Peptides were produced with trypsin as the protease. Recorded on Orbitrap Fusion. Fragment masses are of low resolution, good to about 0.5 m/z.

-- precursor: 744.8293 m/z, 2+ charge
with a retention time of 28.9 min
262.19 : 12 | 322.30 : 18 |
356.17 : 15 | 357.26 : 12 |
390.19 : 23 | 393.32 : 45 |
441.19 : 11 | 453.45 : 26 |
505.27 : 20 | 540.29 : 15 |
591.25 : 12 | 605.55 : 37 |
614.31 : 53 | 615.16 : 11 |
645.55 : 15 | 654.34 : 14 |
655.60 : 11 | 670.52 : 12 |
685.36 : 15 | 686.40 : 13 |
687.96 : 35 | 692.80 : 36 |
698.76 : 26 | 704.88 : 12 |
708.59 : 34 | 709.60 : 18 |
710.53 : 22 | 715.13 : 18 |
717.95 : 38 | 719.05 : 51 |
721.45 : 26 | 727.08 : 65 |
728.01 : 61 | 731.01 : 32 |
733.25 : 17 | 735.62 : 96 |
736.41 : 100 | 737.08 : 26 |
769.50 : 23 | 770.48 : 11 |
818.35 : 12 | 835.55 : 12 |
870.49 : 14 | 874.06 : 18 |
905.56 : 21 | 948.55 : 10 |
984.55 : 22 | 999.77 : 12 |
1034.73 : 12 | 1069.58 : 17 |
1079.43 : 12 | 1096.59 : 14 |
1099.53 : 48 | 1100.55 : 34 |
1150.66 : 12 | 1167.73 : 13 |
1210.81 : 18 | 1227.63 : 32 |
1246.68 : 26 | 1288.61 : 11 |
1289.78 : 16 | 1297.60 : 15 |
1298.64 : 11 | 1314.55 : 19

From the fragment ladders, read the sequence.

The 2+ precursor ion, m/z 744.8293, has neutral mass 1487.644 Da.

y ions read from the C-terminal end; the starting point is water plus a proton (19.018):
y2 322.30: +303.28 = maybe F + R, or M(+15.99) + R; order not shown
y3 393.32: +71.02 = A
y4 540.29: +146.97 = F
y5 654.34: +114.05 = N
y6 769.50: +115.16 = D
y7 870.49: +100.99 = T
y8 984.55: +114.06 = N
y9 1099.53: +114.98 = D
y10 1227.63: +128.10 = K/Q
From the last y ion to the whole peptide (MH+): 261.02 = maybe C(+57.02) + T, or F + N, or M(+15.99) + N; order not shown

b ladder as read from the N-terminus, with a proton (1.007) as the base:
b2 262.19: +261.18 = maybe C(+57.02) + T, or F + N, or M(+15.99) + N; order not shown
b3 390.19: +128.00 = K/Q
b4 505.27: +115.08 = D
b ion 835.55: +330.28 = a gap, not read here
b ion 1096.59: +261.04 = maybe C(+57.02) + T, or F + N, or M(+15.99) + N; order not shown
b ion 1314.55: +217.96 = maybe A + F, or A + M(+15.99), or M + S; order not shown
MH+ less water exceeds the last b ion by 156.09, corresponding to R

Joining the ladders at b 1314.55 and y 322.30: 147.19 = F

From these steps alone: [261.18](K/Q)DNTDNFAFR.

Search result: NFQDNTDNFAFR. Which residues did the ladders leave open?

261.18 Da is NF, whose residues add up to 261.111.
Total: 1487.643 Da calculated, 1487.644 Da from the precursor.

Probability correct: 0.99
What each peak is: b2 (262.19), y2 (322.30), b3 (390.19), y3 (393.32), b4 (505.27), y4 (540.29), a5 (591.25), y10(2+) (614.31), y5 (654.34), y11(2+) (687.96), precursor-H2O(2+) (735.62), y6 (769.50), y6+i (770.48), b7-NH3 (818.35), b7 (835.55), y7 (870.49), y8 (984.55), b9-NH3 (1079.43), b9 (1096.59), y9 (1099.53), y9+i (1100.55), y10 (1227.63), b11-NH3 (1297.60), b11-NH3+i (1298.64), b11 (1314.55)